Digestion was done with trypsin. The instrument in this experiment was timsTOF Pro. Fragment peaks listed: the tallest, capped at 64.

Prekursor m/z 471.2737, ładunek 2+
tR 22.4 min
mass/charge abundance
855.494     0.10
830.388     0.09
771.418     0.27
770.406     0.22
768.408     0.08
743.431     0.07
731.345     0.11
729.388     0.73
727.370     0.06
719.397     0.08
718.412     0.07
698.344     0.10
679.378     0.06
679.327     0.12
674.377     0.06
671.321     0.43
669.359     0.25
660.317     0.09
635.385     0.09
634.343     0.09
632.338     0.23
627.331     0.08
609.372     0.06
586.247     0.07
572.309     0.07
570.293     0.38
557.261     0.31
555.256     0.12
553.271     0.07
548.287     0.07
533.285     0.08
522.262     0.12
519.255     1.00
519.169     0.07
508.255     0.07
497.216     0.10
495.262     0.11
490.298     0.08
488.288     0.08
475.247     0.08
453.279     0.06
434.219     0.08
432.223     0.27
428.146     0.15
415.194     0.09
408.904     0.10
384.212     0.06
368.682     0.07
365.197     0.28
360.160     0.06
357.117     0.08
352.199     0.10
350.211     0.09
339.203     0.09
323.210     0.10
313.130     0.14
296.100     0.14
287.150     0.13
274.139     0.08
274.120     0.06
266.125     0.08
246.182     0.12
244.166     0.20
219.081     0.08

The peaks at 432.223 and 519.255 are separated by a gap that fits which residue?
A gap of 87.032 fits serine (S), residue mass 87.032.

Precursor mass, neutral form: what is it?
First m/z − 1.00728, then × 2: 940.533 Da.

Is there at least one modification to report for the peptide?
No, there is none to report.

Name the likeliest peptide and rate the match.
{"IVPLSAADR": "secure, 99%"}

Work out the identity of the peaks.
y4 432.223, y5 +S 519.255, y6 +L 632.338, y7 +P 729.388, y7^2 365.197, y4-NH3 415.194

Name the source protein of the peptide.
CBS domain protein (BruAb1_2130, Q57AA8), residues 304 to 312.

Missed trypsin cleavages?
The peptide contains none.

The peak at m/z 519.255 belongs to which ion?
Ion: y5. m/z: 519.255. Corresponds to the last 5 residues (SAADR), charge 1+.